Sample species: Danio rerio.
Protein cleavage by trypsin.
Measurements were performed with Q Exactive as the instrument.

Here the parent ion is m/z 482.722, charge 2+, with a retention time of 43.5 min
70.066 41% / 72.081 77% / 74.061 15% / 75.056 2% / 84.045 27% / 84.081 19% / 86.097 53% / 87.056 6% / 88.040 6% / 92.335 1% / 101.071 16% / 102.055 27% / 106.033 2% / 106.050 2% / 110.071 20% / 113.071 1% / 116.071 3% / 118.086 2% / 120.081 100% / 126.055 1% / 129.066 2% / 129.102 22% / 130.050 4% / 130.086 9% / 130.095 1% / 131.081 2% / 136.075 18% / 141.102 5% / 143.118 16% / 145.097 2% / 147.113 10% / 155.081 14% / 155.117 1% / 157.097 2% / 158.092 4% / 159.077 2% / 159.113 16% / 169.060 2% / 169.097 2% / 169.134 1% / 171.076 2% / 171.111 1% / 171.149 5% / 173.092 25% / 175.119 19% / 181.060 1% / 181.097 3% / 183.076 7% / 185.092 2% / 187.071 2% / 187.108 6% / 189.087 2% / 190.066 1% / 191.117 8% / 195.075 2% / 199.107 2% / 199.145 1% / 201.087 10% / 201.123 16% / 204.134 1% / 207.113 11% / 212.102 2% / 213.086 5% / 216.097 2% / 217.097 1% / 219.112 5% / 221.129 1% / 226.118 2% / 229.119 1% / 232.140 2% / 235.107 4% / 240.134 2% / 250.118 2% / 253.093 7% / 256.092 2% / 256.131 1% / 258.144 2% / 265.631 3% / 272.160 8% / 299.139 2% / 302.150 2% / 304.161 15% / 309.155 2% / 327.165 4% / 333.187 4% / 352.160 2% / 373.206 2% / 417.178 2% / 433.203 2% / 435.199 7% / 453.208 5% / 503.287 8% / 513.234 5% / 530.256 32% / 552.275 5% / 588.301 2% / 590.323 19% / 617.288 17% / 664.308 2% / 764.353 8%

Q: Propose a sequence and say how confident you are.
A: EAFSPEER (confident, 99%)

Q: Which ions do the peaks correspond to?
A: immonium P (70.066), immonium E-H2O (84.045), a1 (102.055), immonium F (120.081), y1-NH3 (158.092), a2 (173.092), y1 (175.119), b2-H2O (183.076), b2 (201.087), y4++ (265.631), y2 (304.161), b4-H2O (417.178), y3 (433.203), y4-NH3 (513.234), y4 (530.256), y5 (617.288), y6 (764.353)

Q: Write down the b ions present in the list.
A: b2.

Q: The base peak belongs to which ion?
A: m/z 120.081 corresponds to immonium F, i.e. the immonium ion of phenylalanine.

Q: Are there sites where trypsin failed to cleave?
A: Count: 0.